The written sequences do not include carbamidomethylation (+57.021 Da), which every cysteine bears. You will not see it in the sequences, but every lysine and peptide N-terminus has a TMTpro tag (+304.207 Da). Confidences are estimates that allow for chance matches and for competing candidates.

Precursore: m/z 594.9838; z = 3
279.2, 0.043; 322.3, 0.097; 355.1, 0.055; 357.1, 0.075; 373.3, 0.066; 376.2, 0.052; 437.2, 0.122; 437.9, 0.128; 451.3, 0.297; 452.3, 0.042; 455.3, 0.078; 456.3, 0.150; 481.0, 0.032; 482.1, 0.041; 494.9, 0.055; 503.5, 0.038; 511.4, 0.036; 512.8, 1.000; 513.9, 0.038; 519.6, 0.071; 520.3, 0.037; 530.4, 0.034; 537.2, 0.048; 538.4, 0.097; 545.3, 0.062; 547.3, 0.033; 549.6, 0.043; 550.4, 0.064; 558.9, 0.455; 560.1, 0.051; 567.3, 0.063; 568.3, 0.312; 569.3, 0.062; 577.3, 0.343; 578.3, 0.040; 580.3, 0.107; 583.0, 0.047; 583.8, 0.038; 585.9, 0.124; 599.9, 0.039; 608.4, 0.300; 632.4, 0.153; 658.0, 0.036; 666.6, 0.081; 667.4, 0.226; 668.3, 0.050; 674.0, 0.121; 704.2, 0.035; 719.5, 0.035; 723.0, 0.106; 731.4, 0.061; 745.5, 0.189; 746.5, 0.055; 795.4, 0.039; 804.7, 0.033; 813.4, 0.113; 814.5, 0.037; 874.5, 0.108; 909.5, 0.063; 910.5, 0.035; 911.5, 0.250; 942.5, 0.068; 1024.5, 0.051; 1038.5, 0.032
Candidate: VDIIENQVMDFR
Confidence: very high
Other contenders: n/a
PTMs: only the fixed ones | Order not fixed by the main ion series: V1-I3, F11-R12
Assigned peaks: y2+ 322.3; y3+ 437.2; b5++ 437.9; y7++ 455.3; b6++ 494.9; b7++ 558.9; y4+ 568.3; y4+ isotope 569.3; b8++ 608.4; b3+ 632.4; y5+ 667.4; y5+ isotope 668.3; b9++ 674.0; b10++ 731.4; b4+ 745.5; b4+ isotope 746.5; y6+ 795.4; b5+ 874.5; y7+ 909.5; y7+ isotope 910.5; y8+ 1038.5

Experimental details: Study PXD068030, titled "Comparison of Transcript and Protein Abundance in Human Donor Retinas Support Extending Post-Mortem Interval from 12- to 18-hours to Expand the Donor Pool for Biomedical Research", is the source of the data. Species: Homo sapiens. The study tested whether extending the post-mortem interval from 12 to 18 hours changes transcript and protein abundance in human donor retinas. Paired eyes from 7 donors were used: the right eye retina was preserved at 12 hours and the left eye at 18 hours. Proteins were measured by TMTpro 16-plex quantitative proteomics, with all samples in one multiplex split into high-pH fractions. Cleaved with trypsin. MS instrument: Orbitrap Eclipse | fragmentation: CID. Fragments were measured at unit resolution, so match them within 0.5 m/z.